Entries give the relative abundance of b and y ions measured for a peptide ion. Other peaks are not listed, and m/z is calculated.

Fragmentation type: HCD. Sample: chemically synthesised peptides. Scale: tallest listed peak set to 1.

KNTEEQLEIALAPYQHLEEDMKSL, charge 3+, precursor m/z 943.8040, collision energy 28
110.071,0.083 imm(H)
132.102,0.153 y1
219.134,0.292 y2
347.229,0.278 y3
422.214,0.097 b7(2+)
478.269,0.264 y4
486.735,0.375 b8(2+)
543.277,0.583 b9(2+)
551.266,0.125 y9(2+)
578.796,0.680 b10(2+)
593.296,0.167 y5
635.338,0.139 b11(2+)
670.856,0.125 b12(2+)
722.339,0.153 y6
730.337,0.167 b6
745.353,1.000 y12(2+)
780.872,0.305 y13(2+)
837.414,0.139 y14(2+)
843.421,0.305 b7
851.382,0.181 y7
929.474,0.125 y16(2+)
933.473,0.222 b16(2+)
964.466,0.153 y8
972.463,0.653 b8
1054.537,0.125 b18(2+)
1085.547,0.319 b9
1101.525,0.236 y9
1119.058,0.181 b19(2+)
1156.584,0.666 b10
1176.571,0.458 b20(2+)
1242.092,0.222 b21(2+)
1269.668,0.181 b11
1340.706,0.264 b12
1489.699,0.292 y12

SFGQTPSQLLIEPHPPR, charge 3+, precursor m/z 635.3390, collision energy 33
175.119,0.130 y1
235.108,0.540 b2
253.645,0.040 y4(2+)
272.172,0.080 y2
292.129,0.130 b3
302.172,0.220 y5(2+)
366.693,0.020 y6(2+)
369.224,1.000 y3
420.188,0.080 b4
423.235,0.050 y7(2+)
479.777,0.070 y8(2+)
521.235,0.120 b5
536.319,0.060 y9(2+)
600.348,0.060 y10(2+)
603.336,0.990 y5
643.864,0.100 y11(2+)
692.391,0.810 y12(2+)
732.379,0.540 y6
742.915,0.350 y13(2+)
806.944,0.010 y14(2+)
833.379,0.020 b8
835.455,0.220 y15(2+)
845.463,0.570 y7
946.463,0.020 b9
958.547,0.410 y8
1059.547,0.020 b10
1071.631,0.210 y9
1199.690,0.040 y10
1286.722,0.070 y11
1301.674,0.030 b12
1383.774,0.110 y12
1484.822,0.010 y13

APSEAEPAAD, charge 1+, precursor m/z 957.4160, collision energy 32
169.097,0.400 b2
276.119,0.130 y3
373.172,1.000 y4
385.172,0.550 b4
456.209,0.380 b5
502.214,0.110 y5
585.251,0.760 b6
824.378,0.090 b9